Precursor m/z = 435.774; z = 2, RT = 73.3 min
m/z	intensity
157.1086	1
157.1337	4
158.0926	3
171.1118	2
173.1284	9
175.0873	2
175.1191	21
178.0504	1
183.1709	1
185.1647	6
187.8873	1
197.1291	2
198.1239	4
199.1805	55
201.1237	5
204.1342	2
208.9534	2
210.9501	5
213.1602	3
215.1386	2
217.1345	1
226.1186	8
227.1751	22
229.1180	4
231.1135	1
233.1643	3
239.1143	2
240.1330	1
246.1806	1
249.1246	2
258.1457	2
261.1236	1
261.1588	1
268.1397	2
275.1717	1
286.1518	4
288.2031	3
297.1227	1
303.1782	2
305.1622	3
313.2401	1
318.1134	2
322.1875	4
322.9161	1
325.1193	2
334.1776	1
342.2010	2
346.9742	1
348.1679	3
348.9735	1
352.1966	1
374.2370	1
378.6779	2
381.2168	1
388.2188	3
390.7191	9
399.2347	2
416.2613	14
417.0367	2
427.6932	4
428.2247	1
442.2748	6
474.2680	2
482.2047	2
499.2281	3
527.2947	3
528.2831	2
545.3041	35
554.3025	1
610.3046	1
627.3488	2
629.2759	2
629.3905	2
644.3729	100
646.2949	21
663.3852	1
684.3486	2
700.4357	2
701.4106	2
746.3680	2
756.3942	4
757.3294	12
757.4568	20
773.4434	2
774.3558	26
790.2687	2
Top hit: LLVELQR
Confidence in the match: 99%
Modified residues: none
Chemical formula: C39H71N11O11
Calculated monoisotopic mass: 869.5335 Da
Matched intensity: 60%
Backbone bonds with an ion: 6 of 6
Source protein: Probable DNA double-strand break repair Rad50 ATPase (rad50, O67124)
Marked peaks: 175.1191 = y1, 303.1782 = y2, 416.2613 = y3, 545.3041 = y4, 644.3729 = y5, 757.4568 = y6, 227.1751 = b2, 157.1086 = y1-H2O, 158.0926 = y1-NH3, 286.1518 = y2-NH3, 399.2347 = y3-NH3, 527.2947 = y4-H2O, 528.2831 = y4-NH3, 627.3488 = y5-NH3, 199.1805 = a2, 185.1647 = int LV-CO, 201.1237 = int VE-CO, 213.1602 = int LV, 229.1180 = int VE, 342.2010 = int LVE

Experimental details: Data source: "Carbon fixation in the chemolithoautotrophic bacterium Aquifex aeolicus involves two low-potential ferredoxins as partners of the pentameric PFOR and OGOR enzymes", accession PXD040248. The specimen is from Aquifex aeolicus. Recorded for this sample: strain: VF5; material: cells; medium: SME mineral medium with thiosulfate under H2/CO2; time: late exponential phase; extract: total protein extract (5% SDS), S-Trap digestion. Proteins were subjected to digestion with trypsin. Measured on Q Exactive (HCD).